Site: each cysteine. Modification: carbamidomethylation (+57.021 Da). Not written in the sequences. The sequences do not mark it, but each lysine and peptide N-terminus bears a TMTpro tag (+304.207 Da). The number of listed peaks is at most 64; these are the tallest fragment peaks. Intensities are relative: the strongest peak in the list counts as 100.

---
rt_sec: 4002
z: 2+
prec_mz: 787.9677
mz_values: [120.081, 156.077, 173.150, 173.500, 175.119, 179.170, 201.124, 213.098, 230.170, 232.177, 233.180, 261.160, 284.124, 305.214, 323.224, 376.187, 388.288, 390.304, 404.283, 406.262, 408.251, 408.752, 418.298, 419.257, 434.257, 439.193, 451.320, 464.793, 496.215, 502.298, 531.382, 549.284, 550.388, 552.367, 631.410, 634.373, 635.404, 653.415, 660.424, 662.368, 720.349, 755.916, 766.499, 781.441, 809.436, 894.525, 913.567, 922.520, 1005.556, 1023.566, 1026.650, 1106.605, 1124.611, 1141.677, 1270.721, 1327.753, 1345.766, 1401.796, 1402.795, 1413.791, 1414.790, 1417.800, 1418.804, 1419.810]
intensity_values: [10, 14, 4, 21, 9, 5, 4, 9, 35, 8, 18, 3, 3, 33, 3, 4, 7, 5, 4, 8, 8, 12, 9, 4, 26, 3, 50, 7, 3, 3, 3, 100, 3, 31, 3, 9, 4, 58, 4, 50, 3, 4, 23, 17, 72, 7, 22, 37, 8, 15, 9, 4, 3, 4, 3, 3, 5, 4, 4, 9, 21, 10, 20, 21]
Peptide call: EDIFLTTK
Est. probability: 0.50
Other candidates: EDIFITTK (confidence 0.50)
I/L variants: identical fragment masses.
Peak annotations, taking the likeliest candidate: 120.081 [imm. F] | 261.160 [IF internal] | 305.214 [tag ion] | 376.187 [DIF internal] | 406.262 [a1] | 434.257 [b1] | 451.320 [y1] | 549.284 [b2] | 552.367 [y2] | 634.373 [a3] | 635.404 [y3-18] | 653.415 [y3] | 662.368 [b3] | 766.499 [y4] | 781.441 [a4] | 809.436 [b4] | 894.525 [a5] | 913.567 [y5] | 922.520 [b5] | 1005.556 [b6-18] | 1023.566 [b6] | 1026.650 [y6] | 1106.605 [b7-18] | 1124.611 [b7] | 1141.677 [y7]

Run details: The sample under study is from Rattus norvegicus. The sample: material: whole brain. The proteins underwent trypsin digestion. Fragmentation by HCD; spectra measured on Orbitrap Fusion.